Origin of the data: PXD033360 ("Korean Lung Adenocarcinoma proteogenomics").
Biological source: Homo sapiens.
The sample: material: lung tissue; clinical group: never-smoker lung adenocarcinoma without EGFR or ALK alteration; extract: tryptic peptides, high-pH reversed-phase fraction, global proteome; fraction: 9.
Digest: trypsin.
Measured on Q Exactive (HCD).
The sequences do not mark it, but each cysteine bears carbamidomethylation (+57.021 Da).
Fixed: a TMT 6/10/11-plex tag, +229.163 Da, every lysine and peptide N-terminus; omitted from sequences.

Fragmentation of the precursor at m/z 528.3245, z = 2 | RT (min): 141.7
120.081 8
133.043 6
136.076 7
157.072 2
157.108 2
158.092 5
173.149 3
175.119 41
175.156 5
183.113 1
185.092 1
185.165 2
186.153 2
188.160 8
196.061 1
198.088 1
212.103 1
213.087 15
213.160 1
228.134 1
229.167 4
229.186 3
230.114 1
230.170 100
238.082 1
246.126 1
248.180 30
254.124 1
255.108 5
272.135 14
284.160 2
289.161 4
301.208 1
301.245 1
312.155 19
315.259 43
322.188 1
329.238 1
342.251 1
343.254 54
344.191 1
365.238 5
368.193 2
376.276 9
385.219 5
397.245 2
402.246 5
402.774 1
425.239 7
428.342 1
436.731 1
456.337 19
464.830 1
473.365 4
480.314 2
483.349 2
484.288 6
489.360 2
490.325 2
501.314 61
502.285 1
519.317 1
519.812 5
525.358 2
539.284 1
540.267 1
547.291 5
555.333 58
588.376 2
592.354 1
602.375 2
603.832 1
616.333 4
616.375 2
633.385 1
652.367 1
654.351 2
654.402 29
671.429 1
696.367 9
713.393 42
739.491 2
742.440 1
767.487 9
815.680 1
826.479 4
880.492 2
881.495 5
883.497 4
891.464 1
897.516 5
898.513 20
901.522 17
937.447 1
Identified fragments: y1-H2O 157.108, y1-NH3 158.092, y1 175.119, internal PD-CO 185.092, internal VL-CO 185.165, internal PD 213.087, internal VL 213.160, internal LN 228.134, intact tag 230.170, y2-NH3 272.135, y2 289.161, internal PDV 312.155, a1 315.259, b1 343.254, y3-NH3 385.219, y3 402.246, internal PDVL 425.239, y4-NH3 484.288, y4 501.314, parent-H2O 2+ 519.317, parent-NH3 2+ 519.812, internal PDVLN 539.284, b3 555.333, b4 654.402, y6-NH3 696.367, y6 713.393, a5 739.491, b5 767.487
Possible sequences:
  LPDVLNR [99%]
Mods: only the fixed ones
Chemical formula: C44[13C]4H83N12[15N]O13
Calculated monoisotopic mass: 1054.6338 Da
Mass error: +0.6 ppm
Explained intensity: 69%
Cleavages seen: 5 of 6
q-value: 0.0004
Protein: Bifunctional UDP-N-acetylglucosamine 2-epimerase/N-acetylmannosamine kinase (GNE, Q9Y223)
Protein's organism: Homo sapiens